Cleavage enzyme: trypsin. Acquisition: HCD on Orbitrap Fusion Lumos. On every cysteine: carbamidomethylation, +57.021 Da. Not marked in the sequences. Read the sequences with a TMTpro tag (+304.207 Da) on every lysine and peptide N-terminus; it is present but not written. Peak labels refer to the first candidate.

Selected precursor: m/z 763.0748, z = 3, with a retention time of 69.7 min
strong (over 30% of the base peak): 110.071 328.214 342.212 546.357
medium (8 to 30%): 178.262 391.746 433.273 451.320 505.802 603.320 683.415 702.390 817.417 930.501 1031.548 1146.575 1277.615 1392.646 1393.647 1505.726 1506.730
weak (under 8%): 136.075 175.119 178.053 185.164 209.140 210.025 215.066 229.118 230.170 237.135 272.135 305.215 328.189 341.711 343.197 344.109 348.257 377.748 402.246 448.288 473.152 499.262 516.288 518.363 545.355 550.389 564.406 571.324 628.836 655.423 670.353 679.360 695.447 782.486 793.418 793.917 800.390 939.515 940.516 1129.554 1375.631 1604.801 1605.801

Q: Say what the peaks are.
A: 110.071 -> imm H | 175.119 -> y1 | 209.140 -> int. HV-CO | 229.118 -> int. ID | 237.135 -> int. HV | 272.135 -> y2-NH3 | 305.215 -> whole tag | 328.189 -> int. VID | 342.212 -> b3++ | 391.746 -> b4++ | 402.246 -> y3 | 433.273 -> b1 | 448.288 -> b5++ | 499.262 -> y4-NH3 | 505.802 -> b6++ | 516.288 -> y4 | 518.363 -> a2 | 546.357 -> b2 | 571.324 -> b7++ | 603.320 -> y5 | 628.836 -> b8++ | 655.423 -> a3 | 670.353 -> b9-H2O++ | 679.360 -> b9++ | 683.415 -> b3 | 702.390 -> y6 | 782.486 -> b4 | 793.418 -> b11++ | 793.917 -> b11++ isotope | 800.390 -> y7-NH3 | 817.417 -> y7 | 930.501 -> y8 | 1031.548 -> y9 | 1129.554 -> y10-NH3 | 1146.575 -> y10 | 1277.615 -> y11 | 1392.646 -> y12 | 1393.647 -> y12 isotope | 1505.726 -> y13 | 1506.730 -> y13 isotope | 1604.801 -> y14 | 1605.801 -> y14 isotope

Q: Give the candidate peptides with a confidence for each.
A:
  QIHVIDMDTIDVSNLNR [99%]

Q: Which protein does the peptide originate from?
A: NEDD8-activating enzyme E1 catalytic subunit (Uba3, Q8C878), residues 95 to 111.

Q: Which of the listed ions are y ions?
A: y1, y3, y4, y5, y6, y7, y8, y9, y10, y11, y12, y13 and y14.